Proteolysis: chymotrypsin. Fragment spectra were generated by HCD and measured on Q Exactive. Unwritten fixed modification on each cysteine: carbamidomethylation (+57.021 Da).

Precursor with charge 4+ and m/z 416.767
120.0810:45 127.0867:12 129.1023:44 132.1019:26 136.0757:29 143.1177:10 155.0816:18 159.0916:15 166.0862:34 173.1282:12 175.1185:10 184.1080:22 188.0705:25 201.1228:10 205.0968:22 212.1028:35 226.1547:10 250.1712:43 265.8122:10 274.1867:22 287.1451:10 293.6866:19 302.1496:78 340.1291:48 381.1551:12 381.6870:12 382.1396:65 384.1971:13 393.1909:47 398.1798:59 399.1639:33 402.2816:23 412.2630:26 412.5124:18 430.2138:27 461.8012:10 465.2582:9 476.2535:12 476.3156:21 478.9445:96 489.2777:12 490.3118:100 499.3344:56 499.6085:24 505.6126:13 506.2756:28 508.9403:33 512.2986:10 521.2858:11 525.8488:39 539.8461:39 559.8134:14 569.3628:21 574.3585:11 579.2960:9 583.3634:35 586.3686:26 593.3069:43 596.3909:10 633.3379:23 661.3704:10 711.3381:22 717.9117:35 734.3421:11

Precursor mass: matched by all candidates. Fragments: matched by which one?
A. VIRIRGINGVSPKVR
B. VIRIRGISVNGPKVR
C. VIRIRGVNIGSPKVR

Answer: A
Totals of matched b and y ions: 11 for A, 6 for B and 9 for C.

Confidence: confident, 99%
Annotated peaks:
175.1185  y1
274.1867  y2
402.2816  y3
499.3344  y4
250.1712  y4^2
586.3686  y5
293.6866  y5^2
461.8012  b8^2
490.3118  b9^2
539.8461  b10^2
583.3634  b11^2
574.3585  b11-H2O^2
412.2630  prec-H2O^4
412.5124  prec-NH3^4